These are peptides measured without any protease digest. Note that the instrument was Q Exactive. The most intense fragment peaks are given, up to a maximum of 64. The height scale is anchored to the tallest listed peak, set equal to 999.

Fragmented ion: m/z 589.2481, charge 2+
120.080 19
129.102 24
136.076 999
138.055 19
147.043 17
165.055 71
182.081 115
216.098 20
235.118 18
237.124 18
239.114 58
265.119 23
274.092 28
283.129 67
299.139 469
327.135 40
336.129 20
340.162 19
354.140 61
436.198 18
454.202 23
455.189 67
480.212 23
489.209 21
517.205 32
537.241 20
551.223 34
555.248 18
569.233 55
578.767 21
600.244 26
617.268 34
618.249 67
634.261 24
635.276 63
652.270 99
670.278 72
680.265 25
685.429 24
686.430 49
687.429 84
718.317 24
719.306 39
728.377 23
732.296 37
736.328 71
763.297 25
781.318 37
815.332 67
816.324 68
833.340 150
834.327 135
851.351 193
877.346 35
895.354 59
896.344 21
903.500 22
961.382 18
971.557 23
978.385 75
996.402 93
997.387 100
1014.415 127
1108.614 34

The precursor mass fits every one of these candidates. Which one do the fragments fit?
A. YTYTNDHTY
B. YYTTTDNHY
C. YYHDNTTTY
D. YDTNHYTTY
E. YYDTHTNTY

E

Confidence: firm, 99%
Interpreted peaks:
136.076 imm(Y)
182.081 y1
216.098 TN internal
239.114 TH internal
265.119 y2-18
283.129 y2
299.139 a2
327.135 b2
336.129 DTH-18 internal
340.162 THT internal
354.140 DTH internal
454.202 THTN internal
455.189 DTHT internal
480.212 y4-18
517.205 YDTH internal
617.268 y5-18
618.249 y5-17
635.276 y5
652.270 a5
680.265 b5
718.317 y6-18
719.306 y6-17
736.328 y6
763.297 b6-18
781.318 b6
833.340 y7-18
834.327 y7-17
851.351 y7
877.346 b7-18
895.354 b7
978.385 b8-18
996.402 b8
997.387 y8-17
1014.415 y8